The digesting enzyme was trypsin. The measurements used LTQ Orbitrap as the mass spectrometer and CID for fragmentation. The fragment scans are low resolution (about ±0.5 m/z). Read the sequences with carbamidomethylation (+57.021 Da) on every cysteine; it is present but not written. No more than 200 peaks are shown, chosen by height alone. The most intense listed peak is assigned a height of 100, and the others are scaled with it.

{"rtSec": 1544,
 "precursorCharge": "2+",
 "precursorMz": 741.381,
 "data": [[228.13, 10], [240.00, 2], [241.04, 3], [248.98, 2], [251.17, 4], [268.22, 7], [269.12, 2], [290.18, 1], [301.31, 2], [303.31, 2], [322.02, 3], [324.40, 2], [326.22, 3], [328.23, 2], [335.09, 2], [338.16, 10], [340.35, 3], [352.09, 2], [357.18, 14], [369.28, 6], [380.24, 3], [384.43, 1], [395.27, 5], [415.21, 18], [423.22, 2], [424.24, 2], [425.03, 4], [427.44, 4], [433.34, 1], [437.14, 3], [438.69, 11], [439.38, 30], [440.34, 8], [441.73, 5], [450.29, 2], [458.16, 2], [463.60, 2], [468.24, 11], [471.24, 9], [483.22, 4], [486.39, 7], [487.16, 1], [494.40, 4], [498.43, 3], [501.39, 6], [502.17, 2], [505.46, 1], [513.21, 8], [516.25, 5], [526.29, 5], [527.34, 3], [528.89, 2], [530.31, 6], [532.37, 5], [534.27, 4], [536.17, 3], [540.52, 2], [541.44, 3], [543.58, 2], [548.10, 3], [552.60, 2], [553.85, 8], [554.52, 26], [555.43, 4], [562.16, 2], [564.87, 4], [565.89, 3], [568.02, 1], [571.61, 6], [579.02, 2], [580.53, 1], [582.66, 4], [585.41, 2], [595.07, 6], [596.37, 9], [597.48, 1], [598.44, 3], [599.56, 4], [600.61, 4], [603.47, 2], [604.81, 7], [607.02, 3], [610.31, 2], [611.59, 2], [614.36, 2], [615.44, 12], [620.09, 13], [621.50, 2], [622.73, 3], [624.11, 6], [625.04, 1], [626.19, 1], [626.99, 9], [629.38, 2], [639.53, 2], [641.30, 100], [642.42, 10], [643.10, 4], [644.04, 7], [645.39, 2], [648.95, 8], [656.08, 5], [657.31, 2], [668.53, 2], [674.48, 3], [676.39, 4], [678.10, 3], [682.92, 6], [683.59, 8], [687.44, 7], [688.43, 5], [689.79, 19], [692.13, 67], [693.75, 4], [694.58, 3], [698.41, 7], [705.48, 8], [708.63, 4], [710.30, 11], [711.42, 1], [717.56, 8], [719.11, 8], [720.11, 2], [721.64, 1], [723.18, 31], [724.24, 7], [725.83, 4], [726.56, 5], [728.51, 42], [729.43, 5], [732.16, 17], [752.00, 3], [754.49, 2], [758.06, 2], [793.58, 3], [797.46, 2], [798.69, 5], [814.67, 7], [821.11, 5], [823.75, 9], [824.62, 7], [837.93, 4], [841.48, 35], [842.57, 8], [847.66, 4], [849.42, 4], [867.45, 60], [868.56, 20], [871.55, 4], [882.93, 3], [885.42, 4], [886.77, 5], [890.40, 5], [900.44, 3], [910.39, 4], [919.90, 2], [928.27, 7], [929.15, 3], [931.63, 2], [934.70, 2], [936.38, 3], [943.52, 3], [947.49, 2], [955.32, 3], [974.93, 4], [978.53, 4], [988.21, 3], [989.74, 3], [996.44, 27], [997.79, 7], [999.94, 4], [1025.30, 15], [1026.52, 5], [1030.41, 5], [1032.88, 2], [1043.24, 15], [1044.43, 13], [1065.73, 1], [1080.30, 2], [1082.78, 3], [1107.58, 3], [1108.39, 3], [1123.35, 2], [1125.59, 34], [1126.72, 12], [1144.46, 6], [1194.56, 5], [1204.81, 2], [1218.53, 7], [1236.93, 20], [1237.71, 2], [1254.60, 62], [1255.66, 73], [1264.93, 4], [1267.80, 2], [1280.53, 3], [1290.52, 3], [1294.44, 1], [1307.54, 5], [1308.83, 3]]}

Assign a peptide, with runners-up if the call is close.
VKEEELLSDTYR (confidence 99%)

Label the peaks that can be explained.
y5 641.30
y11^2 692.13
y10 1254.60
y7 867.45
b6 728.51
b7 841.48
y9 1125.59
y3 439.38
y8 996.44
y4 or y9-18^2 554.52
y7 M+1 868.56
precursor-18^2 732.16
b3 357.18
y9 M+1 1126.72
b5 615.44
b4-18 468.24
b6-18 710.30
y5 M+1 642.42
y2 338.16
b2 228.13
b7 M+1 842.57
y3 M+1 440.34
b4 486.39
b6 M+1 729.43
y8-18 978.53
y9-18 1107.58